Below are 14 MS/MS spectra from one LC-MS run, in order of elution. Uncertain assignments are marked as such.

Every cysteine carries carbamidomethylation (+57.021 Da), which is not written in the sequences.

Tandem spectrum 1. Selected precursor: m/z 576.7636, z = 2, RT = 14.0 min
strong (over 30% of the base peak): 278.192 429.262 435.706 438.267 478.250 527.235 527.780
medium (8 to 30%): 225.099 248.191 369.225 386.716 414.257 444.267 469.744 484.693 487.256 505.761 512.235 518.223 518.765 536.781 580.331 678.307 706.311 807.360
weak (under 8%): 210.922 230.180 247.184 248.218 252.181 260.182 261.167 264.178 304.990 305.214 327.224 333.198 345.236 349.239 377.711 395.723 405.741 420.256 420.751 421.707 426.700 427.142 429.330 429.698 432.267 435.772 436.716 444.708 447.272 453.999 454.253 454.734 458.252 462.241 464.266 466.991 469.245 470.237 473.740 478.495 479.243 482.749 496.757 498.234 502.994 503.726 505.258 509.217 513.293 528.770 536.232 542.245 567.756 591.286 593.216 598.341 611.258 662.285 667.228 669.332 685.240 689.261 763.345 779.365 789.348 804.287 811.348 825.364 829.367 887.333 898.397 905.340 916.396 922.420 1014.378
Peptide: R(+6.02)TS(+79.97)EEDTPK(+4.03) (confidence 0.85); else R(+6.02)T(+79.97)SEEDTPK(+4.03) (confidence 0.05)
Localization is not certain.
Error: +1.9 ppm
Assignments for the first candidate: y2-H2O = 230.180 | y2 = 248.191 | b2 = 264.178 | b3-H3PO4 = 333.198 | y3 = 349.239 | b4-H3PO4 = 462.241 | y4 = 464.266 | precursor-H3PO4²⁺ = 527.780 | precursor-H2O²⁺ = 567.756 | b5-H3PO4 = 591.286 | b5 = 689.261 | b6-H3PO4 = 706.311 | b6 = 804.287 | b7-H3PO4 = 807.360 | b7-H2O = 887.333 | b7 = 905.340

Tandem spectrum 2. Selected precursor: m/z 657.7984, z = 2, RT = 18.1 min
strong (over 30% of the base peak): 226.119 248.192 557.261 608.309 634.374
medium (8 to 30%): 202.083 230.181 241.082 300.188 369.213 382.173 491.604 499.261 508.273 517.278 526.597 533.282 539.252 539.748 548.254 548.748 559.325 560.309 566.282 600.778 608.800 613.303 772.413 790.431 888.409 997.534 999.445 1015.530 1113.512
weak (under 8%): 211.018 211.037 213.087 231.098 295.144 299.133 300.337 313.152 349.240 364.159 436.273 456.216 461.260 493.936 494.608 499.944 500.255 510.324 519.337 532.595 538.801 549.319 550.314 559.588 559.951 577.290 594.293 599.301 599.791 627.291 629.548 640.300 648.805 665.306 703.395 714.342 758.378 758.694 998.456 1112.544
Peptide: NSPQSS(+79.97)PTSTPK(+4.03) (confidence 0.90); else NSPQS(+79.97)SPTSTPK(+4.03) (confidence 0.05)
Localization is not certain.
Error: +1.5 ppm
Assignments for the first candidate: b2 = 202.083 | int. PQ = 226.119 | y2-H2O = 230.181 | y2 = 248.192 | int. SPQ-H2O = 295.144 | b3 = 299.133 | int. SPQ = 313.152 | y3 = 349.240 | y4 = 436.273 | y10-H3PO4²⁺ = 508.273 | y10-H2O²⁺ = 548.254 | y10-NH3²⁺ = 548.748 | y10²⁺ = 557.261 | y11²⁺ = 600.778 | y6 = 634.374 | y7-H3PO4 = 703.395 | y8-H3PO4 = 790.431 | y8 = 888.409 | y9-H2O = 998.456 | y9-NH3 = 999.445 | y10-H3PO4 = 1015.530 | y10 = 1113.512

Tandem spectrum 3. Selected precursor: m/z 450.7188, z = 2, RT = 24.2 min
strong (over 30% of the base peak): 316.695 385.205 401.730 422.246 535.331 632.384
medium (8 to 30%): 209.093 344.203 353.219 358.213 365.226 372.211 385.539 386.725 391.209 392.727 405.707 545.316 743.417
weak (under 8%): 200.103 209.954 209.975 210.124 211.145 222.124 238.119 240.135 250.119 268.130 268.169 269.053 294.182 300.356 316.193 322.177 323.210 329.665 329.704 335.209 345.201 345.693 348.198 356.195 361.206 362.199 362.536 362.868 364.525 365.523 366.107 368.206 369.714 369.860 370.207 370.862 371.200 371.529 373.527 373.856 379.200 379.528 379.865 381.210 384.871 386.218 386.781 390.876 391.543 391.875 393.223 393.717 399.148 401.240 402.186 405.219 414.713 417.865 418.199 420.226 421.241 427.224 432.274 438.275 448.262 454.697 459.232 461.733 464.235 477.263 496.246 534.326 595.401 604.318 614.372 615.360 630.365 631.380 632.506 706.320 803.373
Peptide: ST(+79.97)PIGPSR(+6.02) (confidence 0.80); else S(+79.97)TPIGPSR(+6.02) (confidence 0.20)
Localization is not certain.
Assignments for the first candidate: int. PI = 211.145 | b3-H3PO4 = 268.130 | y2 = 268.169 | b2 = 269.053 | y6²⁺ = 316.695 | y3-NH3 = 348.198 | y7-H3PO4²⁺ = 358.213 | y3 = 365.226 | b3 = 366.107 | b4-H3PO4 = 381.210 | precursor-H3PO4²⁺ = 401.730 | y4-NH3 = 405.219 | y4 = 422.246 | y5 = 535.331 | y6-H2O = 614.372 | y6-NH3 = 615.360 | y6 = 632.384

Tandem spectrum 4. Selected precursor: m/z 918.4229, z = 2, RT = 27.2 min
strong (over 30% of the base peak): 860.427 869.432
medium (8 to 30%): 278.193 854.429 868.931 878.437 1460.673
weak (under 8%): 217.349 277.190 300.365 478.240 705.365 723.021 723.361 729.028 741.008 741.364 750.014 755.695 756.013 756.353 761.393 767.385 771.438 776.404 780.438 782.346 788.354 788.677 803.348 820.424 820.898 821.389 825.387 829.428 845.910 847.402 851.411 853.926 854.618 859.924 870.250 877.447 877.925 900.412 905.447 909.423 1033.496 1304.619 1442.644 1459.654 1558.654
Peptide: ADR(+6.02)EVQAEQPSSSS(+79.97)PR(+6.02) (confidence 0.90); else ADR(+6.02)EVQAEQPSSS(+79.97)SPR(+6.02) (confidence 0.05)
Localization is not certain.
Error: +3.4 ppm
Assignments for the first candidate: y2 = 278.193 | b4 = 478.240 | b6 = 705.365 | b7 = 776.404 | y7 = 803.348 | y14²⁺ = 825.387 | precursor-H3PO4²⁺ = 869.432 | a8 = 877.447 | b8 = 905.447 | precursor-H2O²⁺ = 909.423 | b9 = 1033.496 | b12 = 1304.619 | b14-H3PO4 = 1460.673 | b14 = 1558.654

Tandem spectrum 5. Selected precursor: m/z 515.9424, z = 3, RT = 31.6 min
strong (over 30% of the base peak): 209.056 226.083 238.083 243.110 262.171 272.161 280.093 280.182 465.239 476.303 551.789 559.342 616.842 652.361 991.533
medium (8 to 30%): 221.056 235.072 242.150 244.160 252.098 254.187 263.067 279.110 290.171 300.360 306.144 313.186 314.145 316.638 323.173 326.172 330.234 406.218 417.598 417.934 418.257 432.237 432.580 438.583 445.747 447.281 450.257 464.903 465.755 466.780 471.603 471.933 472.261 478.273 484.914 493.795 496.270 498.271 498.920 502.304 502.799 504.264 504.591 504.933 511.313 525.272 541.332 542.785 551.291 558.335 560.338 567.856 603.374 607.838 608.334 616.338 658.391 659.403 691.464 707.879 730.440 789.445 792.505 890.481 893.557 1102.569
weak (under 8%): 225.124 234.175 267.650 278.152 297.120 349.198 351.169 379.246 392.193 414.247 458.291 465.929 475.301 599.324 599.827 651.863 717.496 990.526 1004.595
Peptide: NQALQTTK(+4.03)T(+79.97)PVEK(+4.03) (confidence 0.98)
Error: +0.2 ppm
Assignments: b2-NH3 = 226.083 | int. TK(+4.03) = 234.175 | int. LQ = 242.150 | b2 = 243.110 | y2-H2O = 262.171 | y2 = 280.182 | b3-NH3 = 297.120 | int. QAL = 313.186 | b3 = 314.145 | int. PVE = 326.172 | y3 = 379.246 | y7²⁺ = 445.747 | y8-H3PO4²⁺ = 447.281 | y4-H2O = 458.291 | y4 = 476.303 | y8²⁺ = 496.270 | y9-H3PO4²⁺ = 511.313 | y9-H2O²⁺ = 551.291 | y9-NH3²⁺ = 551.789 | y5-H3PO4 = 559.342 | y10-H3PO4²⁺ = 567.856 | y11-H3PO4²⁺ = 603.374 | y10-H2O²⁺ = 607.838 | y10-NH3²⁺ = 608.334 | y10²⁺ = 616.842 | y11²⁺ = 652.361 | y6-H3PO4 = 691.464 | y12-NH3²⁺ = 707.879 | y6 = 789.445 | y7-H3PO4 = 792.505 | y7 = 890.481 | y8-H3PO4 = 893.557 | y8 = 991.533 | y9-NH3 = 1102.569

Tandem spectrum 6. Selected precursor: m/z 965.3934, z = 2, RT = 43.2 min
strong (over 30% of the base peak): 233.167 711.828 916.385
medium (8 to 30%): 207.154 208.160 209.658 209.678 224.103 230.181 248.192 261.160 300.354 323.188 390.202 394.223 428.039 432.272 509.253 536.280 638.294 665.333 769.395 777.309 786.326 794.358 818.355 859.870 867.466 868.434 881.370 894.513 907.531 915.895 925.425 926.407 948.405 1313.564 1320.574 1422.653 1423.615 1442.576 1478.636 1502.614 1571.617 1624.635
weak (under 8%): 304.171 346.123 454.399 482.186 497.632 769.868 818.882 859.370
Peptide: LFEES(+79.97)DDK(+4.03)EDEDADGK(+4.03) (confidence 0.99)
Error: +3.6 ppm
Assignments: y2 = 208.160 | a2 = 233.167 | b2 = 261.160 | y3 = 323.188 | b3 = 390.202 | y4 = 394.223 | y5 = 509.253 | y6 = 638.294 | y14-H3PO4²⁺ = 786.326 | y15-H3PO4²⁺ = 859.870 | y12-H3PO4 = 1313.564 | b14-H3PO4 = 1624.635

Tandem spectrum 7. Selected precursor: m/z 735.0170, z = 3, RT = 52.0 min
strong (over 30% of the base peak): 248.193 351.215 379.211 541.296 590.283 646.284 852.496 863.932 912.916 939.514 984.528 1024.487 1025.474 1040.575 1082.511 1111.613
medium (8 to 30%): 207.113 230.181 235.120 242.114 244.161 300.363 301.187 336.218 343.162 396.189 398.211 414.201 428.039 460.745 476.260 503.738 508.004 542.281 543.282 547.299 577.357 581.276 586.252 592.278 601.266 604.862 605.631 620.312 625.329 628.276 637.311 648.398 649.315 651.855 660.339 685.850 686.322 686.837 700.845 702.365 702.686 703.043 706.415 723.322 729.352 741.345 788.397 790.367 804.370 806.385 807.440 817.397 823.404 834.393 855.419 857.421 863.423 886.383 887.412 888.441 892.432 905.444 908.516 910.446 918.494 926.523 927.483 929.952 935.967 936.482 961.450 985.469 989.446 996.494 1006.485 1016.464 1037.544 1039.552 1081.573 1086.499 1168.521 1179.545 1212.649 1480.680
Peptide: GLAHPPSYSNPPVYHGNS(+79.97)PK(+4.03) (confidence 0.99)
Error: +4.3 ppm
Assignments: y2-H2O = 230.181 | y2 = 248.193 | a4 = 351.215 | b4 = 379.211 | int. SNPP = 396.189 | b5 = 476.260 | b10-H2O²⁺ = 503.738 | y10-H3PO4²⁺ = 541.296 | y10-H2O²⁺ = 581.276 | y5 = 586.252 | y10²⁺ = 590.283 | y6-H3PO4 = 625.329 | int. PPSYSN = 646.284 | b7 = 660.339 | precursor-H3PO4³⁺ = 702.365 | y6 = 723.322 | precursor-NH3³⁺ = 729.352 | y7-H3PO4 = 788.397 | b8 = 823.404 | y16-H3PO4²⁺ = 863.932 | y7 = 886.383 | b9-H2O = 892.432 | b9 = 910.446 | y16²⁺ = 912.916 | y9-H3PO4 = 984.528 | a10 = 996.494 | b10-H2O = 1006.485 | b10 = 1024.487 | y10-H3PO4 = 1081.573 | y9 = 1082.511 | y10 = 1179.545

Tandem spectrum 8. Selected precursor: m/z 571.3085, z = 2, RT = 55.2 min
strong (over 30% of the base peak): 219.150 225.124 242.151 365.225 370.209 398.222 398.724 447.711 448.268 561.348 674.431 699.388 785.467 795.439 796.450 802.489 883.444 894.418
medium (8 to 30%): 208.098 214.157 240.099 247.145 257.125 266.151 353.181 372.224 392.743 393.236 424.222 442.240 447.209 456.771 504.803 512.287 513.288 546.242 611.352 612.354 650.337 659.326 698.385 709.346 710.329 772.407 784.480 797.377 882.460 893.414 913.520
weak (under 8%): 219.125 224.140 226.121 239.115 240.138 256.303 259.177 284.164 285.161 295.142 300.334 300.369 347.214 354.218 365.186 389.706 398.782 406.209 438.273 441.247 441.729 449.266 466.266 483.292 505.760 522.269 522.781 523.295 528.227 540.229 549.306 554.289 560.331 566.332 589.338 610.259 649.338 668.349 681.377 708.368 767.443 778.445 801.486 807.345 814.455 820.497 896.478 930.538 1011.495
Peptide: LQQLLT(+79.97)PSR(+6.02) (confidence 0.98)
Error: +2.2 ppm
Assignments: a2 = 214.157 | b2-H2O = 224.140 | b2-NH3 = 225.124 | b2 = 242.151 | y3-H2O = 347.214 | b3-NH3 = 353.181 | y3 = 365.225 | b3 = 370.209 | y7-H2O²⁺ = 441.729 | b4-NH3 = 466.266 | b4 = 483.292 | y8-H2O²⁺ = 505.760 | y4-H2O = 528.227 | y4 = 546.242 | y5-H3PO4 = 561.348 | y5 = 659.326 | y6-H3PO4 = 674.431 | y6 = 772.407 | y7-H3PO4 = 802.489 | y7-H2O = 882.460 | y7-NH3 = 883.444 | y8-NH3 = 1011.495

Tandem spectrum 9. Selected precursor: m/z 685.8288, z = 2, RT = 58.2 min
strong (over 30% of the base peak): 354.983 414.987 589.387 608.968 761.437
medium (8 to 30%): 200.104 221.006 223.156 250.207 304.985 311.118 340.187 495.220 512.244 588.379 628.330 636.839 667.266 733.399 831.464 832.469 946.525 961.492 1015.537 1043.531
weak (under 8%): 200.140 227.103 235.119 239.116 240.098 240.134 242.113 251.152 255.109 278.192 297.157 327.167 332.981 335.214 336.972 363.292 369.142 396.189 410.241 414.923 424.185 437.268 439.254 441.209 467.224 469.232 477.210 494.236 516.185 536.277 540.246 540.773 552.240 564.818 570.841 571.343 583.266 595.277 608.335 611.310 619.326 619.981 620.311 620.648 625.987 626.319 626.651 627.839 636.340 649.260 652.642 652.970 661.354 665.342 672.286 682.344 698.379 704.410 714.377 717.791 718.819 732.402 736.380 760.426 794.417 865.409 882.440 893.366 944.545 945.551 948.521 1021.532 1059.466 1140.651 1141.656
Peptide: GSLS(+79.97)NAGDPEIVK(+4.03) (confidence 0.95)
Error: +0.2 ppm
Assignments: b3-H2O = 240.134 | y2 = 250.207 | b4-H3PO4 = 327.167 | int. PEI = 340.187 | y3 = 363.292 | int. PEIV = 439.254 | b5-H3PO4 = 441.209 | b6-H3PO4 = 512.244 | y11-H3PO4²⁺ = 564.818 | y5 = 589.387 | y12-H3PO4²⁺ = 608.335 | precursor-H3PO4²⁺ = 636.839 | y6 = 704.410 | y7 = 761.437 | y8 = 832.469 | y9 = 946.525 | y10-H3PO4 = 1015.537

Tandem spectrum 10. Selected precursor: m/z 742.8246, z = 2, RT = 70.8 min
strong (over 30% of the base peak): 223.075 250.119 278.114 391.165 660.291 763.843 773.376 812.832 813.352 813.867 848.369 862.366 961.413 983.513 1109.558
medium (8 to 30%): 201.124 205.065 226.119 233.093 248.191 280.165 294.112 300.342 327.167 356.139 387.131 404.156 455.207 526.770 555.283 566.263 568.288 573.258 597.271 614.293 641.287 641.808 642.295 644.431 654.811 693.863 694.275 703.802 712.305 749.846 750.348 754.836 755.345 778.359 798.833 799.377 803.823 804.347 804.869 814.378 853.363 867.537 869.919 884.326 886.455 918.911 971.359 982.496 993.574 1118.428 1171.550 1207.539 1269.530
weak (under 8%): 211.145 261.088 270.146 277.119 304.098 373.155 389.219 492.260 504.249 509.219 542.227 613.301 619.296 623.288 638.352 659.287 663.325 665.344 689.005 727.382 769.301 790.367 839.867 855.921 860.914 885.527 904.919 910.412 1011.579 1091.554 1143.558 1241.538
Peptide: NYGS(+79.97)PLISGST(+79.97)PK(+4.03) (confidence 0.75); else NYGS(+79.97)PLISGS(+79.97)TPK(+4.03) (confidence 0.20)
Localization is not certain.
Assignments for the first candidate: y2 = 248.191 | a2 = 250.119 | b2-NH3 = 261.088 | b2 = 278.114 | b4-H3PO4 = 404.156 | y9²⁺ = 492.260 | y10-H3PO4²⁺ = 526.770 | y11-H3PO4²⁺ = 555.283 | y5 = 573.258 | b6-H3PO4 = 614.293 | y6 = 660.291 | b7-H3PO4 = 727.382 | y7 = 773.376 | y8 = 886.455 | y9 = 983.513 | y11-H3PO4 = 1109.558 | y11 = 1207.539

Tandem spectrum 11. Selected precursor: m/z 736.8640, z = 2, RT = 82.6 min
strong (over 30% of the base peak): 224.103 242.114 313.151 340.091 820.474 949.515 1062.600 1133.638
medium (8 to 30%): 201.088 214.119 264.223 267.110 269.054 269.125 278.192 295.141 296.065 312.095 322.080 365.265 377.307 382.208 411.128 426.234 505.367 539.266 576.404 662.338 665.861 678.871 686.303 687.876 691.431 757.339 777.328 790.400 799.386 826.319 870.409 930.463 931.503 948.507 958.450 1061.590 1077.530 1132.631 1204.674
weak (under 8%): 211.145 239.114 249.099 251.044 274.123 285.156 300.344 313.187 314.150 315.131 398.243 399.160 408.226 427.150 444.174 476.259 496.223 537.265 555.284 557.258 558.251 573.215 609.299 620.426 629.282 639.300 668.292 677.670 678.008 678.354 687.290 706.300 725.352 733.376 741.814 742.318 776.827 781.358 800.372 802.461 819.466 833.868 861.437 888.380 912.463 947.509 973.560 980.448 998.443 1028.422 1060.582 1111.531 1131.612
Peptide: S(+79.97)TAALEEDAQILK(+4.03) (confidence 0.90); else ST(+79.97)AALEEDAQILK(+4.03) (confidence 0.10)
Localization is not certain.
Error: +1.7 ppm
Assignments for the first candidate: b3-H3PO4 = 242.114 | b2-H2O = 251.044 | y2 = 264.223 | b2 = 269.054 | a3 = 312.095 | b4-H3PO4 = 313.151 | int. AQI = 313.187 | int. DAQ = 315.131 | b3-H2O = 322.080 | b3 = 340.091 | y3 = 377.307 | b4 = 411.128 | b5-H3PO4 = 426.234 | int. EDAQ = 444.174 | y4 = 505.367 | b6-H3PO4 = 555.284 | y5 = 576.404 | precursor-H3PO4²⁺ = 687.876 | y6 = 691.431 | y7-H2O = 802.461 | y7 = 820.474 | y8-H2O = 931.503 | y8 = 949.515 | b10-H3PO4 = 998.443 | y9 = 1062.600 | b11-H3PO4 = 1111.531 | y10 = 1133.638 | y11 = 1204.674

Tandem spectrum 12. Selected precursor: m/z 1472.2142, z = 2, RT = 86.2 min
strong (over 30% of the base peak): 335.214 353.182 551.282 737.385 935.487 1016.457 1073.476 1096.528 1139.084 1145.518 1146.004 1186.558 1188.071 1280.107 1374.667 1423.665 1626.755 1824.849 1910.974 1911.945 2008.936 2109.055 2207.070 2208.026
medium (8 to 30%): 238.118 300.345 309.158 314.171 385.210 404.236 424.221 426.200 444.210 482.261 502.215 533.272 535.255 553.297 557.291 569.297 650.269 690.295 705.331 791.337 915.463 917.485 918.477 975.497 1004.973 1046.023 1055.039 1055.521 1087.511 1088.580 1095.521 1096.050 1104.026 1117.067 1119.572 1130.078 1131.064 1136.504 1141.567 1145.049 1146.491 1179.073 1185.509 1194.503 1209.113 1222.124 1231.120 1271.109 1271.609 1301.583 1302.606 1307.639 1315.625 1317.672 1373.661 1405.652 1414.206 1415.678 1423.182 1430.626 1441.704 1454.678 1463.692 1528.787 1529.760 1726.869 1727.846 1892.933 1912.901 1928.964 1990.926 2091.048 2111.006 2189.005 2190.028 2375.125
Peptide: LAEAPSPAPTPSPTPVEDLGPQTSTS(+79.97)PGR(+6.02) (confidence 0.99)
Error: +4.5 ppm
Assignments: b3 = 314.171 | y3 = 335.214 | int. APSP = 353.182 | b4 = 385.210 | y4-H3PO4 = 404.236 | b5 = 482.261 | y4 = 502.215 | b6-H2O = 551.282 | b6 = 569.297 | y6 = 690.295 | b8 = 737.385 | y7 = 791.337 | b10-H2O = 917.485 | y9-H3PO4 = 918.477 | b10 = 935.487 | y10-H3PO4 = 975.497 | y19²⁺ = 1004.973 | y9 = 1016.457 | y21-H3PO4²⁺ = 1055.039 | y10 = 1073.476 | y11-H3PO4 = 1088.580 | y21-NH3²⁺ = 1095.521 | y21²⁺ = 1104.026 | b12 = 1119.572 | y23-H3PO4²⁺ = 1139.084 | y23-H2O²⁺ = 1179.073 | y11 = 1186.558 | y23²⁺ = 1188.071 | y25-H3PO4²⁺ = 1231.120 | y25-H2O²⁺ = 1271.109 | y25-NH3²⁺ = 1271.609 | y25²⁺ = 1280.107 | y12 = 1301.583 | y26²⁺ = 1315.625 | b14 = 1317.672 | y28²⁺ = 1415.678 | y13 = 1430.626 | precursor-NH3²⁺ = 1463.692 | y15-H3PO4 = 1528.787 | y15 = 1626.755 | y17-H3PO4 = 1726.869 | y17 = 1824.849 | y19-H3PO4 = 1910.974 | y19-H2O = 1990.926 | y19 = 2008.936 | y21-H3PO4 = 2109.055 | y21-H2O = 2189.005 | y21-NH3 = 2190.028 | y21 = 2207.070 | y23 = 2375.125

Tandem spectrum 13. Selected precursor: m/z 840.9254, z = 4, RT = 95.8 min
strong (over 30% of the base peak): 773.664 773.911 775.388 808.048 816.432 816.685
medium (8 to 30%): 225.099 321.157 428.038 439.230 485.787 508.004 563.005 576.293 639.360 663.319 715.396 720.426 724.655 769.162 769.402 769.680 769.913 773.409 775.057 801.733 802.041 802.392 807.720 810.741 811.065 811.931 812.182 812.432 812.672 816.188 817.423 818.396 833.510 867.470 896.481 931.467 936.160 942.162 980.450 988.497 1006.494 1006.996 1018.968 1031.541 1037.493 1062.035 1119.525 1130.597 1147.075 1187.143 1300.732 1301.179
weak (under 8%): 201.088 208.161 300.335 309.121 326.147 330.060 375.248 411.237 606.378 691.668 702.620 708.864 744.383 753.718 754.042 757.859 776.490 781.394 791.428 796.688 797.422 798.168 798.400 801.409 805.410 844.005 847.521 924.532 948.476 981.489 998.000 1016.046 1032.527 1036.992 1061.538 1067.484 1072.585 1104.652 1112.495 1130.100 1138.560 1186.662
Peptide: GNPGLHSPMLDLDNDTR(+6.02)PSVLGHLSQTAS(+79.97)LK(+4.03) (confidence 0.55); else GNPGLHSPMLDLDNDTR(+6.02)PSVLGHLSQT(+79.97)ASLK(+4.03) (confidence 0.20); else GNPGLHSPMLDLDNDTR(+6.02)PSVLGHLS(+79.97)QTASLK(+4.03) (confidence 0.10)
Localization is not certain.
Assignments for the first candidate: b4-NH3 = 309.121 | b4 = 326.147 | a5 = 411.237 | b5 = 439.230 | y9-H3PO4²⁺ = 485.787 | b6 = 576.293 | b7 = 663.319 | y7-H3PO4 = 720.426 | b23³⁺ = 810.741 | precursor-H3PO4⁴⁺ = 816.432 | precursor-H3PO4⁴⁺ iso1 = 816.685 | y7 = 818.396 | y8-H3PO4 = 833.510 | y16-H3PO4²⁺ = 844.005 | y8 = 931.467 | y19-H3PO4²⁺ = 1016.046 | y28³⁺ = 1031.541 | b20²⁺ = 1062.035 | y20-H3PO4²⁺ = 1072.585 | b11 = 1119.525 | y21-H3PO4²⁺ = 1130.100 | y21-H3PO4²⁺ iso1 = 1130.597 | b22-NH3²⁺ = 1138.560 | b22²⁺ = 1147.075 | y22-H3PO4²⁺ = 1186.662

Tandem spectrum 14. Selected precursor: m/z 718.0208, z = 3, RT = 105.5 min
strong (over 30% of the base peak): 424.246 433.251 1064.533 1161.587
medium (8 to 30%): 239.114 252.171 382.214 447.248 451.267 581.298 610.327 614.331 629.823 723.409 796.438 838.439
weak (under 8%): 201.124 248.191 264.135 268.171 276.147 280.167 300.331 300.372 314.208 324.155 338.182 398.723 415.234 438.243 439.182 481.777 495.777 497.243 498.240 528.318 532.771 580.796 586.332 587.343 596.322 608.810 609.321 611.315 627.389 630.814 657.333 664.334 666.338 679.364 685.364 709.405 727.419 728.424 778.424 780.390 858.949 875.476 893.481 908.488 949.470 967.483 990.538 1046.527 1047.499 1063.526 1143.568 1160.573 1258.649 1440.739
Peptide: HTVLYIS(+79.97)PPPEDLLDNSR(+6.02) (confidence 0.99)
Error: +2.8 ppm
Assignments: int. TV = 201.124 | b2 = 239.114 | y2 = 268.171 | int. TVL = 314.208 | int. PPE = 324.155 | b3 = 338.182 | y3 = 382.214 | b7-H3PO4²⁺ = 398.723 | int. PPED = 439.182 | b8-H3PO4²⁺ = 447.248 | b4 = 451.267 | b9-H3PO4²⁺ = 495.777 | y4 = 497.243 | y9²⁺ = 532.771 | y10²⁺ = 581.298 | a5 = 586.332 | b5-H2O = 596.322 | y5 = 610.327 | b5 = 614.331 | y11²⁺ = 629.823 | y12-H3PO4²⁺ = 664.334 | b12-H3PO4²⁺ = 666.338 | precursor-H3PO4³⁺ = 685.364 | b6-H2O = 709.405 | y6 = 723.409 | b6 = 727.419 | b7-H3PO4 = 796.438 | y7 = 838.439 | y15-H3PO4²⁺ = 858.949 | b8-H3PO4 = 893.481 | y16-H3PO4²⁺ = 908.488 | y8-H2O = 949.470 | y8 = 967.483 | b9-H3PO4 = 990.538 | y9-H2O = 1046.527 | y9-NH3 = 1047.499 | y9 = 1064.533 | y10-H2O = 1143.568 | y10 = 1161.587 | y11 = 1258.649 | y13-H3PO4 = 1440.739

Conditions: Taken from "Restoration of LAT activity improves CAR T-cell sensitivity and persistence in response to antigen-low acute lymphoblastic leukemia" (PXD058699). The sample derives from Homo sapiens. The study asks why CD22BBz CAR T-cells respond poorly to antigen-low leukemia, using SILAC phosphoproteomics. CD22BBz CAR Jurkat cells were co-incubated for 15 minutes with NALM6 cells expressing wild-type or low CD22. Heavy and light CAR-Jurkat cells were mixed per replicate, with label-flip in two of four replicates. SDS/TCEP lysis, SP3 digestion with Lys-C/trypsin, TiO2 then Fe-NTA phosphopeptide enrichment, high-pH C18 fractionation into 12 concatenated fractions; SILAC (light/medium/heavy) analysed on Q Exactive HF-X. Experimental condition: strain: Jurkat (CD22BBz CAR clone) co-incubated with NALM6; material: cells; time: 15 min co-incubation; extract: phosphopeptides (TiO2 and Fe-NTA enrichment); fraction: high pH fraction 11. Enzyme: trypsin. Spectra were acquired by HCD fragmentation; the instrument was Q Exactive HF-X.